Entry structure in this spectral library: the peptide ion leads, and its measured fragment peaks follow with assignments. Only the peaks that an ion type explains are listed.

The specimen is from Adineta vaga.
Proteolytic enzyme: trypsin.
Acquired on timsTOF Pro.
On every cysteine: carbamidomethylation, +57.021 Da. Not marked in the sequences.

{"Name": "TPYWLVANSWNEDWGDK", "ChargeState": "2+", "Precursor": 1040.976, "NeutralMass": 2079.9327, "x": [262.141, 319.162, 350.150, 362.171, 463.237, 505.241, 520.256, 530.238, 548.251, 560.285, 620.263, 633.337, 661.335, 730.393, 742.392, 760.403, 813.430, 831.442, 851.889, 863.354, 941.927, 945.486, 946.489, 1031.955, 1032.466, 1032.508, 1049.447, 1136.462, 1250.506, 1251.510, 1321.539, 1322.551, 1402.616, 1420.609], "I": [116, 258, 68, 182, 120, 451, 229, 73, 375, 178, 229, 140, 999, 62, 244, 862, 105, 487, 51, 213, 63, 222, 251, 85, 507, 144, 128, 295, 181, 229, 301, 322, 51, 234], "assignment": ["y2", "y3", "internal YW", "b3", "internal YWL", "y4", "a4", "b4-H2O", "b4", "internal PYWL", "y5", "a5", "b5", "internal PYWLVA", "b6-H2O", "b6", "b7-H2O", "b7", "y14-NH3^2", "y7", "y15^2", "b8", "b8 iso1", "precursor-H2O^2", "precursor-NH3^2", "b9", "y8", "y9", "y10", "y10 iso1", "y11", "y11 iso1", "y12-H2O", "y12"]}
Estimated confidence: almost certain